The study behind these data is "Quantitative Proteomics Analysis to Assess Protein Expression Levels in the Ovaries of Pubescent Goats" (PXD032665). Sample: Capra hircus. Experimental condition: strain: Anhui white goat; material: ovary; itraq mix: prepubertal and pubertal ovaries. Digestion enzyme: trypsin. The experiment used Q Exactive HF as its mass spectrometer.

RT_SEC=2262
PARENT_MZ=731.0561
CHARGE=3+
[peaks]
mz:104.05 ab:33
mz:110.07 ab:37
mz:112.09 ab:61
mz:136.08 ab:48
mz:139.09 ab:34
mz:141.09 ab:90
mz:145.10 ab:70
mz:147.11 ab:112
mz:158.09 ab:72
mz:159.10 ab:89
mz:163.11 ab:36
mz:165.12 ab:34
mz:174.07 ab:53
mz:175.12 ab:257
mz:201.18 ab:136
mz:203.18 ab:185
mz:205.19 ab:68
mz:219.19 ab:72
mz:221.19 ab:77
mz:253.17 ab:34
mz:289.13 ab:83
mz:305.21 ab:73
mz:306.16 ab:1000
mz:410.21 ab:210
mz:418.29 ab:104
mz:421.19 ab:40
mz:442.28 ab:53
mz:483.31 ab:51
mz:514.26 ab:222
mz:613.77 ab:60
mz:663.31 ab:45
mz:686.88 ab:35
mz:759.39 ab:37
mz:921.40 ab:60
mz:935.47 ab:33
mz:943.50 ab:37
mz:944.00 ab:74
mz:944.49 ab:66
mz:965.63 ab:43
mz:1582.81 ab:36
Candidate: [iTRAQ8plex]-LK[iTRAQ8plex]DYEDLREDMR - secure
Calculated monoisotopic mass: 2190.1564 Da | Mass error: -4.5 ppm | Matched intensity: 61% | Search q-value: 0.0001 | Measured neutral mass: 2190.146 Da | Order not shown by the fragments: K2-D3, Y4-D6, L7-E9
Matched peaks:
104.05  imm. M
112.09  imm. R-NH3
136.08  imm. Y
158.09  y1-NH3
175.12  y1
289.13  y2-NH3
306.16  y2
410.21  y6 2+
418.29  b1
421.19  y3
483.31  b3 2+
514.26  internal EDLR
613.77  y9 2+
686.88  b6 2+
943.50  b10 2+
944.00  b10 2+ M+1
965.63  b3